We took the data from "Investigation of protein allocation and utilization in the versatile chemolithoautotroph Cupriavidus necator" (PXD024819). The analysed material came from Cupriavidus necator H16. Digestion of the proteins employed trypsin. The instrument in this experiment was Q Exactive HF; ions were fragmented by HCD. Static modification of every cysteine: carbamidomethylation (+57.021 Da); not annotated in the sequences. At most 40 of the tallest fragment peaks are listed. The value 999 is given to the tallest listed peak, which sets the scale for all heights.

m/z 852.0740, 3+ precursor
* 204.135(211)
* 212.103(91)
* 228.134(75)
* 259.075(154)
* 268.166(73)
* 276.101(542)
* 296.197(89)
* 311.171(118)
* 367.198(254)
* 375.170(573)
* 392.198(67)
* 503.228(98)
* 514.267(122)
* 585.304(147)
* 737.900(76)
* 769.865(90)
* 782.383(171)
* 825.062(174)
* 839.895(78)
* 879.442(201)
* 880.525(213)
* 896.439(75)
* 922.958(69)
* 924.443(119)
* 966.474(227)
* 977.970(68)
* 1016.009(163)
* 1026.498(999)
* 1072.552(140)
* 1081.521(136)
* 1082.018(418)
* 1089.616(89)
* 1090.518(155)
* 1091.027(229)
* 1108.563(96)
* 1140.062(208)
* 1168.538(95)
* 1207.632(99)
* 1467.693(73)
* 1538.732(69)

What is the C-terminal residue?
Lysine, written K.

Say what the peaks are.
204.135: y2
367.198: y3
514.267: y4
585.304: y5
782.383: y14^2+
839.895: y15^2+
896.439: y16^2+
977.970: y17^2+
1026.498: y18^2+
1090.518: y19^2+
1140.062: y20^2+
276.101: b2
375.170: b3
503.228: b4
1081.521: y19-H2O^2+
1082.018: y19-NH3^2+
212.103: b2-CH4SO
259.075: b2-NH3
311.171: b3-CH4SO
769.865: b13-NH3^2+
228.134: internal QV
1091.027: y19^2+ 13C

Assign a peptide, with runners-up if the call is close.
M(+15.99)QVQPYLDFGGRFDEAVAFYGK (very high, 99%)

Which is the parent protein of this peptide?
VOC family protein (H16_B1645, Q0K0P4), residues 1 to 22.